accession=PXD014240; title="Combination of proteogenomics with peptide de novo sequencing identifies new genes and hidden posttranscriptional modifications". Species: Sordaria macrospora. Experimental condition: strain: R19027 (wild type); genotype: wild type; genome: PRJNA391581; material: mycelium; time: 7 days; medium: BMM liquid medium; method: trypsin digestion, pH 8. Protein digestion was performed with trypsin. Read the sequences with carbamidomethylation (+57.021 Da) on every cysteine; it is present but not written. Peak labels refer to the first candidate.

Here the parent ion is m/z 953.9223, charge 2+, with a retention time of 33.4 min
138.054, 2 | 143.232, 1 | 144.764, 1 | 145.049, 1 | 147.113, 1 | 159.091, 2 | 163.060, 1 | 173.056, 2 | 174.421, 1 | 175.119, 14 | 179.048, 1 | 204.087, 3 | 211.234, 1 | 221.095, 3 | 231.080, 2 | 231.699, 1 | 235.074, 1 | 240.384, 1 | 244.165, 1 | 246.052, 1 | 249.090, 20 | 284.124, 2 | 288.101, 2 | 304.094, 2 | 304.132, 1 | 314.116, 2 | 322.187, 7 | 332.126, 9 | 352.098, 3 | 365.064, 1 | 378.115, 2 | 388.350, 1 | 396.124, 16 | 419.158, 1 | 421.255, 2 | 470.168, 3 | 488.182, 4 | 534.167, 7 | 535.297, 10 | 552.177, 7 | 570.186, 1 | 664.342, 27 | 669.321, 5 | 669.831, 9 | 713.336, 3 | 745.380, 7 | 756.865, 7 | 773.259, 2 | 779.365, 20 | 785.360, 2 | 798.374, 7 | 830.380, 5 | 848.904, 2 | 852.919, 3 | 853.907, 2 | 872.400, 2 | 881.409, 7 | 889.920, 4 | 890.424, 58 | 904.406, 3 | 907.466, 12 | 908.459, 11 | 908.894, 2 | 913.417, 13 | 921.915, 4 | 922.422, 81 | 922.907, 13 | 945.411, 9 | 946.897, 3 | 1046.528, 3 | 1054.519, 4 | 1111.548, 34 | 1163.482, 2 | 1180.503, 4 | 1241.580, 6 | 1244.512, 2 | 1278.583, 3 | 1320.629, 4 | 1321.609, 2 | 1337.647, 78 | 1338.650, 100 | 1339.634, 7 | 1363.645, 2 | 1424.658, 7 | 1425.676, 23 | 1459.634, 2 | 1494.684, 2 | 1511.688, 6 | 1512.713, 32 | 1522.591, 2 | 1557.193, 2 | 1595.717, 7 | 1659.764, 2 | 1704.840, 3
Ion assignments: 175.119: y1, 322.187: y2, 421.255: y3, 535.297: y4, 664.342: y5, 779.365: y6, 907.466: y7, 1054.519: y8, 1111.548: y9, 1337.647: y11, 669.321: y11^2, 1424.658: y12, 1511.688: y13, 249.090: b2, 396.124: b3, 570.186: b5, 890.424: y7-NH3, 1320.629: y11-NH3, 1494.684: y13-NH3, 231.080: b2-H2O, 332.126: b3-CH4SO, 378.115: b3-H2O, 419.158: b4-CH4SO, 552.177: b5-H2O, 221.095: a2, 921.915: p-CH4SO^2, 945.411: p-NH3^2, 235.074: int(M[Oxidation]S), 284.124: int(PEG), 1338.650: y11 M+1
Leading candidate: M[Oxidation]TM[Oxidation]SSPEGFKDENVFR 99%
Molecular formula: C80H123N21O29S2; Theoretical neutral mass: 1905.8237 Da; Explained intensity: 58%; Bonds covered: 13 of 15; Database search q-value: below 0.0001; Protein match: glucokinase (SMACR_01265, A0A8S8ZXR2); Protein positions: 336-351; Taxon: Sordaria macrospora; Residues the ladder does not order: M1-T2, P6-E7